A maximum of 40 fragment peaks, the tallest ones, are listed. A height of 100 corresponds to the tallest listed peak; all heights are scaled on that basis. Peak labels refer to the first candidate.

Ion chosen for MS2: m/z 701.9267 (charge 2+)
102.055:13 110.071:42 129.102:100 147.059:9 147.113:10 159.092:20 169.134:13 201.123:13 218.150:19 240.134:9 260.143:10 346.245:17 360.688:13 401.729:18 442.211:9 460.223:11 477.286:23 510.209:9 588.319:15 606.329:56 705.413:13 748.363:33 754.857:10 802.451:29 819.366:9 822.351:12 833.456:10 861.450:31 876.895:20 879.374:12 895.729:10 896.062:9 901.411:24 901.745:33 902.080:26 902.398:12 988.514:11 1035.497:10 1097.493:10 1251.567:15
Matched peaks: 147.113 -> y1 +K, 606.329 -> b5, 705.413 -> b6 +V, 129.102 -> y1-H2O, 588.319 -> b5-H2O
Top hit: RGTKYVIPIIDK (confidence 0.90)
PTMs: none
Chemical formula: C65H111N17O17
Mass error: +3.2 ppm
Cleavages seen: 3 of 11
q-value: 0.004
Species: Akkermansia muciniphila
Neutral mass: 1401.839 Da
Order taken from the database: R1-Y5, I7-D11

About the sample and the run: Sample origin: Akkermansia muciniphila ATCC BAA-835. Recorded for this sample: strain: MucT (ATCC BAA-835); material: cells; medium: basal medium; treatment: vehicle control; time: 21 h. The protein sample was treated with trypsin for digestion. Acquisition details: instrument Orbitrap Exploris 480, fragmentation HCD.